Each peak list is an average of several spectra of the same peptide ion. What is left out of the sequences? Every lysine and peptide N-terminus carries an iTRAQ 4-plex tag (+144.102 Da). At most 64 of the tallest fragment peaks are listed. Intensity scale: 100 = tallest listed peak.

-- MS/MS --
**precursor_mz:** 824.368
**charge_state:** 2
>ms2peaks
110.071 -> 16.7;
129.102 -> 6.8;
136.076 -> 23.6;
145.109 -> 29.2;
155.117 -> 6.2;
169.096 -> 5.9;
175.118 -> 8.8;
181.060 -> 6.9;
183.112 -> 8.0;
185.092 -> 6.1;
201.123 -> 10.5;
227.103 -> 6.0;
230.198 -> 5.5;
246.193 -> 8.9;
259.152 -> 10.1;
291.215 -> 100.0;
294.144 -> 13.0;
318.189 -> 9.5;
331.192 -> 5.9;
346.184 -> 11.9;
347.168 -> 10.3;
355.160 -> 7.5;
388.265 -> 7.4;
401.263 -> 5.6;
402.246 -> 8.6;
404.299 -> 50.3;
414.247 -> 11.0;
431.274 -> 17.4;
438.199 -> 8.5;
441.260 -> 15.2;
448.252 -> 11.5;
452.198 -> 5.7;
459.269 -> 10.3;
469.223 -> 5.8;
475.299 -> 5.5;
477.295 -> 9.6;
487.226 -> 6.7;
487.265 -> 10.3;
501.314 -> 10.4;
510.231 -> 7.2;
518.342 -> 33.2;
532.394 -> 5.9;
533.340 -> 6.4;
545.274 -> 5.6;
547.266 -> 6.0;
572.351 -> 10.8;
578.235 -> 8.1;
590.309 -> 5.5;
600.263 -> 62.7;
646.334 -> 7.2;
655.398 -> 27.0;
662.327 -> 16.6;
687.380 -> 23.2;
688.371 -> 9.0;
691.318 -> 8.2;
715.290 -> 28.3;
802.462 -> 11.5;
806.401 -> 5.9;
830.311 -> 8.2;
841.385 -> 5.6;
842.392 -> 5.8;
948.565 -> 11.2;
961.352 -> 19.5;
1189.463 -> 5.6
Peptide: NSILDMDDMYMR - near certain, 99%
Modifications: only the fixed ones | Monoisotopic mass: 1646.7224 Da | Residues whose order the peaks leave open: Y10-M11
Assignments: 175.118 (y1 +R); 469.223 (y3 +YM); 600.263 (y4 +M); 715.290 (y5 +D); 830.311 (y6 +D); 961.352 (y7 +M); 1189.463 (y9 +LD); 259.152 (b1 +N); 346.184 (b2 +S); 459.269 (b3 +I); 572.351 (b4 +L); 687.380 (b5 +D); 452.198 (y3-NH3); 441.260 (b3-H2O); 318.189 (a2); 431.274 (a3); 136.076 (Y immonium); 145.109 (tag ion)

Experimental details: Organism(s): Plasmodium falciparum. Dissociation method: HCD.